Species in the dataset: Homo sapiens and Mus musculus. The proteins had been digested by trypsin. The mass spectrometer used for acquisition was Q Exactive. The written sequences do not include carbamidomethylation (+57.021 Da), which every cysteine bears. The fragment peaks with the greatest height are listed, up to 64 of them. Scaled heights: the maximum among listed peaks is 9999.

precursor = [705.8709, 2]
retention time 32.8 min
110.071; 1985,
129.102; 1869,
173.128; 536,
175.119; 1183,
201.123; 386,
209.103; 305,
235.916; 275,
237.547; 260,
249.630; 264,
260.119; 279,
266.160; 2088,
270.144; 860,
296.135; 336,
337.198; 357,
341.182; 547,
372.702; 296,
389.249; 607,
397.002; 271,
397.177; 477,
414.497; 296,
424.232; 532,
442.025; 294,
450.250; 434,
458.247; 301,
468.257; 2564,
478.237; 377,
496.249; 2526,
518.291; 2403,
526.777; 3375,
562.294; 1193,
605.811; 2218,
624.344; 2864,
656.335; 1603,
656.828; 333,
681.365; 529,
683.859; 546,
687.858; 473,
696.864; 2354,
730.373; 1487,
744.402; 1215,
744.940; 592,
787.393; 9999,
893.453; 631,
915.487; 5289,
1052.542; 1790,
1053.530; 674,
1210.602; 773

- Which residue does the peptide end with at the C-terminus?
  R, that is, arginine.

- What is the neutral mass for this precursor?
  1409.727 Da = 2 × (m/z − 1.00728).

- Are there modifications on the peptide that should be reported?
  No, nothing to report.

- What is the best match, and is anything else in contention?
  #1 VTSAHKGPDETLR (prob. 0.99)

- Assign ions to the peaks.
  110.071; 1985 imm H,
129.102; 1869 ?,
173.128; 536 a2+,
175.119; 1183 y1+,
201.123; 386 b2+,
209.103; 305 int(AH),
235.916; 275 ?,
237.547; 260 ?,
249.630; 264 ?,
260.119; 279 ?,
266.160; 2088 int(HK),
270.144; 860 b3-H2O+,
296.135; 336 int(SAH),
337.198; 357 int(AHK),
341.182; 547 b7++,
372.702; 296 ?,
389.249; 607 y3+,
397.002; 271 ?,
397.177; 477 ?,
414.497; 296 ?,
424.232; 532 int(SAHK),
442.025; 294 ?,
450.250; 434 ?,
458.247; 301 y8++,
468.257; 2564 a5+,
478.237; 377 b5-H2O+,
496.249; 2526 b5+,
518.291; 2403 y4+,
526.777; 3375 y9++,
562.294; 1193 y10++,
605.811; 2218 y11++,
624.344; 2864 b6+,
656.335; 1603 y12++,
656.828; 333 ?,
681.365; 529 b7+,
683.859; 546 ?,
687.858; 473 ?,
696.864; 2354 p-H2O++,
730.373; 1487 y6+,
744.402; 1215 ?,
744.940; 592 ?,
787.393; 9999 y7+,
893.453; 631 b9+,
915.487; 5289 y8+,
1052.542; 1790 y9+,
1053.530; 674 ?,
1210.602; 773 y11+

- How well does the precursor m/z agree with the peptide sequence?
  The deviation from the calculated m/z of 705.8704 is +0.7 ppm.

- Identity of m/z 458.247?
  It is y8++ at m/z 458.247: the last 8 residues (KGPDETLR), charge 2+.

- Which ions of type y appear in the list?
  y1, y3, y4, y6, y7, y8, y9, y10, y11 and y12.

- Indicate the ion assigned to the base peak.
  The signal at m/z 787.393 corresponds to y7+, namely the last 7 residues (GPDETLR), charge 1+.